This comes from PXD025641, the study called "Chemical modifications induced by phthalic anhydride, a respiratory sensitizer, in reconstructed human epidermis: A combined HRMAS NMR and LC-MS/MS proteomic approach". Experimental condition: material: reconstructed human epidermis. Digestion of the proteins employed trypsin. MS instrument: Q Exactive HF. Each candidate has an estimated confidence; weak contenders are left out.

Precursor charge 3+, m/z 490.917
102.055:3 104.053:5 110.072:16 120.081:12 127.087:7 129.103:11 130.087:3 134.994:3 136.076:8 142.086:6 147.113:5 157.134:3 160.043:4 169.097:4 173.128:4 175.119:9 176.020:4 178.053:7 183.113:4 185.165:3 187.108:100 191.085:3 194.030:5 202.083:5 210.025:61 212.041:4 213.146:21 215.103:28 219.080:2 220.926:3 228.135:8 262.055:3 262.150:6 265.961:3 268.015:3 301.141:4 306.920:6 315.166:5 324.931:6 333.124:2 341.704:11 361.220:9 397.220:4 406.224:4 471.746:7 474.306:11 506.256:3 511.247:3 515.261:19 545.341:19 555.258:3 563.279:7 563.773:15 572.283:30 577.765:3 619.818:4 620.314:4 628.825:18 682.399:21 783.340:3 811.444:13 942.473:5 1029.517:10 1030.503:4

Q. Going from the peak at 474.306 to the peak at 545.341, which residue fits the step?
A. The gap amounts to 71.035; the matching residue is alanine (A) at residue mass 71.037.

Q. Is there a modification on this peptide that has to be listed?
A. No, nothing to report.

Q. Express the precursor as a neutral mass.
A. In daltons, 1469.729, from (m/z − 1.00728) × 3.

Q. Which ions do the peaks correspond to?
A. 187.108 -> a2, 572.283 -> y10 2+, 215.103 -> b2, 682.399 -> y6, 545.341 -> y5, 515.261 -> y9 2+, 628.825 -> y11 2+, 110.072 -> imm H, 563.773 -> y10-NH3 2+, 811.444 -> y7, 474.306 -> y4, 341.704 -> y6 2+, 1029.517 -> y9, 175.119 -> y1, 361.220 -> y3, 228.135 -> internal IN, 563.279 -> y10-H2O 2+, 471.746 -> y8 2+, 262.150 -> y2, 315.166 -> internal INS, 104.053 -> imm M, 202.083 -> internal NS, 620.314 -> y11-NH3 2+, 397.220 -> y7-H2O 2+, 619.818 -> y11-H2O 2+, 406.224 -> y7 2+, 102.055 -> imm E, 506.256 -> y9-H2O 2+, 511.247 -> b5-H2O, 191.085 -> internal SM-CO, 333.124 -> internal NSM, 219.080 -> internal SM

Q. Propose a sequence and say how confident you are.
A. DVINSMEHAIVSR
Chance of being right: 0.99

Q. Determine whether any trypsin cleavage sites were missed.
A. Zero missed sites.

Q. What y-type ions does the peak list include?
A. y1, y2, y3, y4, y5, y6, y7, y8, y9, y10 and y11.

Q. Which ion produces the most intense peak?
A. Peak m/z 187.108 -> a2: the first 2 residues (DV), charge 1+, minus CO.